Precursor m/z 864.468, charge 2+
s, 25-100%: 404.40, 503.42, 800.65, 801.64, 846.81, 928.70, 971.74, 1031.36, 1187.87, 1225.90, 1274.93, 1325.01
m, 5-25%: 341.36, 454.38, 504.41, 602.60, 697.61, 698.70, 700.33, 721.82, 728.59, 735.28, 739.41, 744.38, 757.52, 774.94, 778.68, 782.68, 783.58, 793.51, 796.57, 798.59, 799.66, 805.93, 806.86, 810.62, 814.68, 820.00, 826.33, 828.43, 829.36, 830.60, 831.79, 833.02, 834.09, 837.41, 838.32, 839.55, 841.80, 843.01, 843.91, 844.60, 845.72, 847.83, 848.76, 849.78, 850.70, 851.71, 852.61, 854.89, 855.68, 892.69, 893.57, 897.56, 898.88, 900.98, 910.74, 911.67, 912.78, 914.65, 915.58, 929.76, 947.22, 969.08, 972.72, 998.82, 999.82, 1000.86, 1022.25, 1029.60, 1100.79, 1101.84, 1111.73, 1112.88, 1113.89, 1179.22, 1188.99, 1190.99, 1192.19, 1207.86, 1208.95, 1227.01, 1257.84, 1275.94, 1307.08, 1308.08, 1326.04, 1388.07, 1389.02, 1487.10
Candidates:
#1 LQVLSSEGNPTVVGTAR, 99%
Modifications: none
Theoretical neutral mass: 1726.9214 Da
Bond coverage: 11 of 16
Order not fixed by the main ion series: L1-Q2, P10-T11, G14-R17
Annotated peaks: 800.65: y8; 971.74: y10; 1274.93: y13; 503.42: y5; 1187.87: y12; 1225.90: b12; 928.70: b9; 1325.01: b13; 801.64: y8 isotope; 404.40: y4; 972.72: y10 isotope; 914.65: y9; 1388.07: y14; 911.67: b9-NH3; 1100.79: y11; 744.38: y15 2+; 855.68: parent-H2O 2+; 929.76: b9 isotope; 1275.94: y13 isotope; 1207.86: b12-H2O; 1326.04: b13 isotope; 1389.02: y14 isotope; 814.68: b8; 1227.01: b12 isotope; 757.52: b7; 1188.99: y12 isotope; 1487.10: y15; 796.57: b8-H2O; 912.78: b9-NH3 isotope; 910.74: b9-H2O; 341.36: b3; 915.58: y9 isotope; 1101.84: y11 isotope; 1257.84: y13-NH3; 782.68: y8-H2O; 602.60: y6; 504.41: y5 isotope; 735.28: y15-H2O 2+; 454.38: b4; 897.56: y9-NH3

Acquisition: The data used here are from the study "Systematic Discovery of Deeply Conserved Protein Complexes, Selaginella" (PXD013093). Biological source: Selaginella moellendorffii. The proteins underwent trypsin digestion. For these measurements the instrument was Orbitrap Fusion Lumos. Fragment m/z values are accurate only to about 0.5.